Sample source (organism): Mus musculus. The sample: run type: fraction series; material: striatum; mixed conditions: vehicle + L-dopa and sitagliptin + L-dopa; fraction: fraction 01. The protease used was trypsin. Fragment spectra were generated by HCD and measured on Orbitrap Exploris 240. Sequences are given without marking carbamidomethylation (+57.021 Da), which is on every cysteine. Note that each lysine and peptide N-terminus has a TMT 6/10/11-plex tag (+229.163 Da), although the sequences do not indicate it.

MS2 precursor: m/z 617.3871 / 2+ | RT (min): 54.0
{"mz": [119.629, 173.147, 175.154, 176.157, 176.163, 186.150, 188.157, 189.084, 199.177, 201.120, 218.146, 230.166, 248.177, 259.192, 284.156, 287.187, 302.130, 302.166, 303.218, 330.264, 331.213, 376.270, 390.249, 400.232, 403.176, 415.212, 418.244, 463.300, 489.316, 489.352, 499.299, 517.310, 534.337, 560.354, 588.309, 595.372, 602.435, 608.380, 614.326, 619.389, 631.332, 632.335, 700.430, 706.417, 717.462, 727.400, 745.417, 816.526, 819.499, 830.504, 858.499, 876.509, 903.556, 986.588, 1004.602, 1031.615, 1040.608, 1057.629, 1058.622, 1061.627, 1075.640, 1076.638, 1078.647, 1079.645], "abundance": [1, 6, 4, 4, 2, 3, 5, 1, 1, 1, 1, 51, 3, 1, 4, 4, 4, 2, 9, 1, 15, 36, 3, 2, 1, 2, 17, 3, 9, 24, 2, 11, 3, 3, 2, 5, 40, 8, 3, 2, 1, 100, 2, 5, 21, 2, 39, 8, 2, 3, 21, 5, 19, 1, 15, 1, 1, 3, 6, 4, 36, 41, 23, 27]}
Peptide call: TSVDIIK
Estimated confidence: very likely, 95%
Close rivals: TSVDILK - long shot, 5%
PTMs: only the fixed ones; Monoisotopic mass: 1232.7746 Da; Backbone bonds with an ion: 6 of 6; Precursor neutral mass: 1232.760 Da
Peaks accounted for (first sequence): 632.34 [b4+], 230.17 [cleaved tag], 602.44 [y3+], 745.42 [b5+], 376.27 [y1+], 489.35 [y2+], 858.50 [b6+], 717.46 [y4+], 903.56 [y6+], 418.24 [b2+], 331.21 [b1+], 517.31 [b3+], 303.22 [a1+], 489.32 [a3+], 608.38 [precursor-H2O++], 816.53 [y5+], 302.13 [int(SVD)], 390.25 [a2+], 614.33 [b4-H2O+], 830.50 [a6+], 400.23 [b2-H2O+], 415.21 [int(SVDI)], 499.30 [b3-H2O+], 727.40 [b5-H2O+], 700.43 [y4-NH3+]